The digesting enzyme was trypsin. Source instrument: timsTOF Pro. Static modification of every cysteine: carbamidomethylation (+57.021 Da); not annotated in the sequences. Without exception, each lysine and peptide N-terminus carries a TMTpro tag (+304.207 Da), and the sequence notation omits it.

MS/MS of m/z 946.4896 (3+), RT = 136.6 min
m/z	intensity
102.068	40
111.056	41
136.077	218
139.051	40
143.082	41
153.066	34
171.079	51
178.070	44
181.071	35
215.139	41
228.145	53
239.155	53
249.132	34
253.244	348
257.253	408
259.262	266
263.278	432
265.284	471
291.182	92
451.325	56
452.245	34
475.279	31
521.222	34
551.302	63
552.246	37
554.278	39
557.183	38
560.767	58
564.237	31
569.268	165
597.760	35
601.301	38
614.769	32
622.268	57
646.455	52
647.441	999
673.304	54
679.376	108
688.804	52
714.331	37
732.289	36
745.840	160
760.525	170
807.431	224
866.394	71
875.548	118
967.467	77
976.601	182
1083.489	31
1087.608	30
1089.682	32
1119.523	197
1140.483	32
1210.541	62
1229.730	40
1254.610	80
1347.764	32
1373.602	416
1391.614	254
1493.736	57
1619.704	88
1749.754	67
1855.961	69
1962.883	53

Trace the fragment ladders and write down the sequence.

Precursor (3+) at m/z 946.4896: neutral mass 2836.447 Da.

The y-ion series, read from the C-terminus, with a start of 19.018 (water plus a proton):
y1 451.325: +432.307 = K(+304.21)
y3 647.441: +196.116 = a gap that fits P + V (order open)
y4 760.525: +113.084 = L/I
y5 875.548: +115.023 = D
y6 976.601: +101.053 = T
y7 1089.682: +113.081 = L/I
y9 1347.764: +258.082 = possibly E + E
From the final y ion to the full peptide (MH+): 1489.69 = residues left unassigned

b series, read from the N-terminus, starting from a proton (1.007):
b1 452.245: +451.238 = M(+15.99) with the terminal +304.21
b3 679.376: +227.131 = a gap that fits A + R, or L/I + N, or Q + V (order open)
b4 807.431: +128.055 = Q
b5 967.467: +160.036 = C(+57.02)
b? 1391.614: +424.147 = residues left unassigned
b? 1962.883: +571.269 = residues left unassigned

Given the precursor mass, the b ion at 1391.614 and the y ion at 1347.764 break bonds that are 99.08 apart: V

What the steps support is M[Oxidation][gap 227.131]QC[gap 424.147]V[gap 258.082]LTDL[gap 196.116]K; they leave the rest open. L is written for L/I.

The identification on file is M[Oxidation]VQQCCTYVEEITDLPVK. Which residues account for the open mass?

227.131 Da is VQ, whose residues add up to 227.127.
424.147 Da is C[Carbamidomethyl]TY, whose residues add up to 424.142.
258.082 Da is EE, whose residues add up to 258.085.
196.116 Da is PV, whose residues add up to 196.121.
Its calculated mass is 2836.431 Da, and the precursor gives 2836.447.

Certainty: 99%
Peak identities:
  451.325 y1
  647.441 y3
  760.525 y4
  875.548 y5
  976.601 y6
  1089.682 y7
  1347.764 y9
  452.245 b1
  679.376 b3
  807.431 b4
  967.467 b5
  1391.614 b8
  1619.704 b10
  1962.883 b13
  1210.541 b7-H2O
  1373.602 b8-H2O
  215.139 int. IT
  521.222 int. YVEE
  136.077 imm. Y